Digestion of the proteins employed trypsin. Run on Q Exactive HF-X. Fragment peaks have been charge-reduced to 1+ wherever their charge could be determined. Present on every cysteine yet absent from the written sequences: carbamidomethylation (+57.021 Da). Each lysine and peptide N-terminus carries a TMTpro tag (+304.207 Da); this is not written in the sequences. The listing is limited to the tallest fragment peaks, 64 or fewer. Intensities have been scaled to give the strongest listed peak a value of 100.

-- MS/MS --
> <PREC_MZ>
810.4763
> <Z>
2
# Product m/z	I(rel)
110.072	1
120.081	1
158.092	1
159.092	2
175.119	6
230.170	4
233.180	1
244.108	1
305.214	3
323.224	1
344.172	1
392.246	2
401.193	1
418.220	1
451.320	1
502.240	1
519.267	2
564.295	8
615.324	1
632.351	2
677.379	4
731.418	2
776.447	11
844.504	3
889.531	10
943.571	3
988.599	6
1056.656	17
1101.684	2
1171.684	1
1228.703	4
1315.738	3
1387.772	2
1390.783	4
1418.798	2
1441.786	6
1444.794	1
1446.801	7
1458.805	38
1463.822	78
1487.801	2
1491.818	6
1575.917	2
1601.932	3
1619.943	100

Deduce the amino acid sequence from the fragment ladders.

Precursor (2+) at m/z 810.4763: neutral mass 1618.938 Da.

The y ladder begins at 19.018 (water plus a proton) and is read from the C-terminus:
y1 175.119: +156.101 = R
y3 418.220: +243.101 = possibly D + Q, or E + N, or G + W
y4 519.267: +101.047 = T
y5 632.351: +113.084 = L/I
y6 731.418: +99.067 = V
y7 844.504: +113.086 = L/I
y8 943.571: +99.067 = V
y9 1056.656: +113.085 = L/I
y10 1171.684: +115.028 = D
y11 1228.703: +57.019 = G
Whole peptide (MH+) minus the last y ion: 391.24 = S with the terminal +304.21

The b series is read from the N-terminus and starts from a proton (1.007):
b1 392.246: +391.239 = S with the terminal +304.21
b3 564.295: +172.049 = possibly D + G
b4 677.379: +113.084 = L/I
b5 776.447: +99.068 = V
b6 889.531: +113.084 = L/I
b7 988.599: +99.068 = V
b8 1101.684: +113.085 = L/I

Reading, N- to C-terminus: SGDLVLVLT<243.101>R (unresolved stretches are given as masses). Read L as L or I.

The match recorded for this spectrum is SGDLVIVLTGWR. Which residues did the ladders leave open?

Gap 243.101 -> GW (243.101)
The peptide's calculated mass is 1618.937 Da.

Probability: 0.99
Assigned peaks: precursor (1619.943); y9 (1056.656); b5 (776.447); b6 (889.531); b3 (564.295); b7 (988.599); y1 (175.119); b4 (677.379); y11 (1228.703); y7 (844.504); whole tag (305.214); y8 (943.571); b1 (392.246); y5 (632.351); immonium W (159.092); b8 (1101.684); y6 (731.418); y4 (519.267); y3 (418.220); y1-NH3 (158.092); y4-NH3 (502.240); y10 (1171.684); y3-NH3 (401.193); y2-NH3 (344.172); y5-NH3 (615.324)